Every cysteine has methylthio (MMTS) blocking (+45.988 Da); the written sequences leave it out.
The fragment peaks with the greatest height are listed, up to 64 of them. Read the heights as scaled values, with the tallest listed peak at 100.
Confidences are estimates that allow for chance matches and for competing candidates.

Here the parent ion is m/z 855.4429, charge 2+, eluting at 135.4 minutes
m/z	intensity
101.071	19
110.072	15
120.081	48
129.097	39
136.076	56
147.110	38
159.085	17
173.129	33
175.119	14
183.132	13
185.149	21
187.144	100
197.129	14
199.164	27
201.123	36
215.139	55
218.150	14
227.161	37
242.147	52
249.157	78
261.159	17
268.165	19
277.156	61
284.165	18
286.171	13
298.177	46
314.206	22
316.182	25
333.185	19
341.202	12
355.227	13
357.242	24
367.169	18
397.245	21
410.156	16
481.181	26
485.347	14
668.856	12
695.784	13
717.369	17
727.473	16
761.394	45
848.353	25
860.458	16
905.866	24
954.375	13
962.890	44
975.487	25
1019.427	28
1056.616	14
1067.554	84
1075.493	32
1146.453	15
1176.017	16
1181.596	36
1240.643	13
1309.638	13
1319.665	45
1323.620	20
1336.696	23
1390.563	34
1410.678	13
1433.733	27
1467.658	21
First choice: IYIDCSEILEKPIK
Probability correct: 0.90
Mods: only the fixed ones
Formula: C77H128N16O23S2
Calculated monoisotopic mass: 1708.8780 Da
Error: -3.9 ppm
Backbone bonds with an ion: 5 of 13
From protein: Collagen alpha-1(XII) chain (COL12A1, P13944)
Residues: 2666-2679
Identified fragments: 147.110 y(1), 485.347 y(4), 727.473 y(6), 1056.616 y(9), 1433.733 y(12), 717.369 y(12)++, 277.156 b(2), 249.157 a(2), 136.076 imm(Y)

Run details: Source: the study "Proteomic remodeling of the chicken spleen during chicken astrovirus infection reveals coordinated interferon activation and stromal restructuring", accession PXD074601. Sample organism: Gallus gallus. Experimental condition: strain: specific-pathogen-free White Leghorn; material: spleen; time: 4 days post-infection. Peptides were generated by digestion with trypsin. Source instrument: Q Exactive.